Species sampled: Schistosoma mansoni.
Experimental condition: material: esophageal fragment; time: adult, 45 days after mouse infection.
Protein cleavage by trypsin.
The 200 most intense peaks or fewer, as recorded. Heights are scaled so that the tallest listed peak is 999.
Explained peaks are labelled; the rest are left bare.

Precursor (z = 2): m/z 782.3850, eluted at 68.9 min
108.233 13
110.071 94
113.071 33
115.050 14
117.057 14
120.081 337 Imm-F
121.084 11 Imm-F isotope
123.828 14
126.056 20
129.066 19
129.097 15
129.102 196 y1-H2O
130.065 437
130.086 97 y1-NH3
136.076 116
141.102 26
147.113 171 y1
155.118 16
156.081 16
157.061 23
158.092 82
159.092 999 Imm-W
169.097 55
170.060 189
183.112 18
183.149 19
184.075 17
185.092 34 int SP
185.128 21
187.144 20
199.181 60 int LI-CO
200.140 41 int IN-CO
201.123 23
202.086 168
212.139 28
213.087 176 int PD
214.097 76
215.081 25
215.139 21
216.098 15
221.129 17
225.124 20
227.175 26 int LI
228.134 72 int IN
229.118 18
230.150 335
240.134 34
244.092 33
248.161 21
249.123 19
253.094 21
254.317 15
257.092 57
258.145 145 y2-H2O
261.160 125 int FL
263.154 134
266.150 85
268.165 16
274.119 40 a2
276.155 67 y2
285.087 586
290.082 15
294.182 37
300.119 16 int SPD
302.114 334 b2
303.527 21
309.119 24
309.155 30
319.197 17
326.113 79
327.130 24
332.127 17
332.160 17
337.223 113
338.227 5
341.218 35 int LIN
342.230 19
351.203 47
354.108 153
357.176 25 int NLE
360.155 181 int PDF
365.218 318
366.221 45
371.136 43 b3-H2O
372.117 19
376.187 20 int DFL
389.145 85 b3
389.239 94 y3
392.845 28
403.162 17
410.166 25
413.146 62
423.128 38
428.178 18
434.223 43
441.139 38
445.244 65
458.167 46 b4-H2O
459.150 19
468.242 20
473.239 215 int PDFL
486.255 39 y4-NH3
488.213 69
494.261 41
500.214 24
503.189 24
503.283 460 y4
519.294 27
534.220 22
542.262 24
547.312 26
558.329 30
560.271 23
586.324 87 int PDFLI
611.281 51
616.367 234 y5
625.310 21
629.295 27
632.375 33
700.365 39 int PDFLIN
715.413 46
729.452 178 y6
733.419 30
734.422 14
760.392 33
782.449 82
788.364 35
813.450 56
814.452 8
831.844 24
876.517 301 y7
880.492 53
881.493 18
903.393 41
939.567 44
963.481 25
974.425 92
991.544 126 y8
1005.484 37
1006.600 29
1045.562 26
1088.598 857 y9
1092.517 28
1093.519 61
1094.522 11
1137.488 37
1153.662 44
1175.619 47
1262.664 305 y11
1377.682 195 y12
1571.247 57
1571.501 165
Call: WDSSPDFLINLEK, 99%
Modifications: none | Calculated monoisotopic mass: 1562.7617 Da | Precursor mass error: -4.0 ppm | Explained intensity: 52% | Cleavages seen: 12 of 12